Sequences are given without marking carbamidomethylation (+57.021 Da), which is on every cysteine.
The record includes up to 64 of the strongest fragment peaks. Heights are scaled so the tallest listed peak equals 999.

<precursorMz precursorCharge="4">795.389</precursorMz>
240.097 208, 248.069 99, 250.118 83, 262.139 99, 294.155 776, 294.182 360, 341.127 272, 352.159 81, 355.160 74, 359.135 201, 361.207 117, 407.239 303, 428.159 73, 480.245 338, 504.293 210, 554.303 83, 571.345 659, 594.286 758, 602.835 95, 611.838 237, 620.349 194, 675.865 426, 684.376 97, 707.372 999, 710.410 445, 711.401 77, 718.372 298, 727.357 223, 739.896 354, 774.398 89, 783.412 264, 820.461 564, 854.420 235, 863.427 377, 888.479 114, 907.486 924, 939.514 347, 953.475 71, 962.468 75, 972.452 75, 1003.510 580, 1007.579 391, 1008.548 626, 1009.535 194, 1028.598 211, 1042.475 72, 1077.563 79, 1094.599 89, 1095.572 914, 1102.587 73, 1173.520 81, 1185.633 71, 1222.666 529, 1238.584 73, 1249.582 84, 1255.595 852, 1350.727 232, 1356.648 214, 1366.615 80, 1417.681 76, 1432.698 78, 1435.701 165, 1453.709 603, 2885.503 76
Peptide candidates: {"GHVLFRPTVSQQQSCPTCSTSLLNGEFK": "very high"}
Formula: C136H216N40O44S2
Calculated monoisotopic mass: 3177.5336 Da
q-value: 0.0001
Observed mass: 3177.527 Da
Order not shown by the fragments: G1-V3, P7-V9, G25-E26, F27-K28
Fragment annotation:
240.097 208 (?), 248.069 99 (internal-SC), 250.118 83 (?), 262.139 99 (?), 294.155 776 (b3), 294.182 360 (y2), 341.127 272 (internal-CPT-H2O), 352.159 81 (?), 355.160 74 (?), 359.135 201 (internal-CPT), 361.207 117 (?), 407.239 303 (b4), 428.159 73 (?), 480.245 338 (y4), 504.293 210 (b9^2+), 554.303 83 (b5), 571.345 659 (?), 594.286 758 (y5), 602.835 95 (b11-H2O^2+), 611.838 237 (b11^2+), 620.349 194 (?), 675.865 426 (b12^2+), 684.376 97 (?), 707.372 999 (y6), 710.410 445 (b6), 711.401 77 (?), 718.372 298 (?), 727.357 223 (y13^2+), 739.896 354 (b13^2+), 774.398 89 (b14-H2O^2+), 783.412 264 (b14^2+), 820.461 564 (y7), 854.420 235 (b15-H2O^2+), 863.427 377 (b15^2+), 888.479 114 (?), 907.486 924 (y8), 939.514 347 (?), 953.475 71 (b17-H2O^2+), 962.468 75 (b17^2+), 972.452 75 (?), 1003.510 580 (?), 1007.579 391 (b9), 1008.548 626 (y9), 1009.535 194 (?), 1028.598 211 (?), 1042.475 72 (?), 1077.563 79 (?), 1094.599 89 (b10), 1095.572 914 (y10), 1102.587 73 (?), 1173.520 81 (?), 1185.633 71 (?), 1222.666 529 (b11), 1238.584 73 (y11-NH3), 1249.582 84 (?), 1255.595 852 (y11), 1350.727 232 (b12), 1356.648 214 (y12), 1366.615 80 (?), 1417.681 76 (?), 1432.698 78 (?), 1435.701 165 (y13-H2O), 1453.709 603 (y13), 2885.503 76 (?)

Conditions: Proteins were digested with trypsin. Spectra from Q Exactive Plus.